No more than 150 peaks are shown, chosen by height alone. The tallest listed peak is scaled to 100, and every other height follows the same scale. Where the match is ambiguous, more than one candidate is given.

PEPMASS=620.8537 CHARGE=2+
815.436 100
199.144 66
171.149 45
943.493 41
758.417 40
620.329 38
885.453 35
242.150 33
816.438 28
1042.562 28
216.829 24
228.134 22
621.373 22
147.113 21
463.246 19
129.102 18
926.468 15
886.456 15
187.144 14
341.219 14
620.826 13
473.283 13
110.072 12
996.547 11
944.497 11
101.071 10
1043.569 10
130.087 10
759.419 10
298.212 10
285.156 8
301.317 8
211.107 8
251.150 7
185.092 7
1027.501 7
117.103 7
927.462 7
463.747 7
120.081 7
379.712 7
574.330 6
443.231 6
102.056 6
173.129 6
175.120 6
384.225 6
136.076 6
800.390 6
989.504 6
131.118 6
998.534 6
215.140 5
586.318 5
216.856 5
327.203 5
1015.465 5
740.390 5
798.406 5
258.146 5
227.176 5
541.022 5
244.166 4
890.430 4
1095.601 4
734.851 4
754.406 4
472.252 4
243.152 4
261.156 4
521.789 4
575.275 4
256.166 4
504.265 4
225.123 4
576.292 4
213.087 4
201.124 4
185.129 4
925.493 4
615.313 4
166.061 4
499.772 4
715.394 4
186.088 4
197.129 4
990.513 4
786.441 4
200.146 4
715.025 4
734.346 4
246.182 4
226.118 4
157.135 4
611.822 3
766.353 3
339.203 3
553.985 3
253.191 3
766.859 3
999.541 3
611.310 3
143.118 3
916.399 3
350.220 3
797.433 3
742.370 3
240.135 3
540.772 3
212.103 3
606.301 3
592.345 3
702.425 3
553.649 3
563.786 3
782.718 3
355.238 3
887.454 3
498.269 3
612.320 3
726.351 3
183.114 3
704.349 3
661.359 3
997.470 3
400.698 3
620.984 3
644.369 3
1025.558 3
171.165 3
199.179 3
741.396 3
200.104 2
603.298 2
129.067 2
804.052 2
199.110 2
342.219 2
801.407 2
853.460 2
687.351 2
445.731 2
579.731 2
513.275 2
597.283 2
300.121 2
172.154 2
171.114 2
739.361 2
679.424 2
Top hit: VVVQGPSTGQLR (very strong, 99%)
Mods: none
Share of listed intensity explained: 48%
Order taken from the database: G9-L11
Peak identities: y1 175.120, y4 473.283, y5 574.330, y6 661.359, y7 758.417, y7++ 379.712, y8 815.436, y9 943.493, y9++ 472.252, y10 1042.562, y10++ 521.789, b2 199.144, b3 298.212, y8-H2O 797.433, y8-NH3 798.406, y9-H2O 925.493, y9-NH3 926.468, y9-H2O++ 463.246, y10-NH3++ 513.275, a2 171.149, int(PS) 185.092, int(QG) 186.088, int(VQ) 228.134, int(QL) 242.150, int(VQG) 285.156, int(VVQ) 327.203, int(VVQG) 384.225, immonium Q 101.071, a2 iso1 172.154, b2 iso1 200.146, int(QL) iso1 243.152, y9-H2O++ iso1 463.747, y7 iso1 759.419, y8 iso1 816.438, y9 iso1 944.497, y10 iso1 1043.569

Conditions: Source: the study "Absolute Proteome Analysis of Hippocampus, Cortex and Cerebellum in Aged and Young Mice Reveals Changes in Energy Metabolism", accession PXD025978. This one is from Mus musculus. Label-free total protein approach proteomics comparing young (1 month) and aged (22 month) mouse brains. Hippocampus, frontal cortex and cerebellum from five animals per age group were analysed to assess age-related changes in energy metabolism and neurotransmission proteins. Sample conditions: strain: C57BL/10J; extract: SDS lysate, MED FASP LysC and trypsin digest. The enzyme used for digestion was trypsin. The instrument was Q Exactive HF, and the fragmentation method was HCD.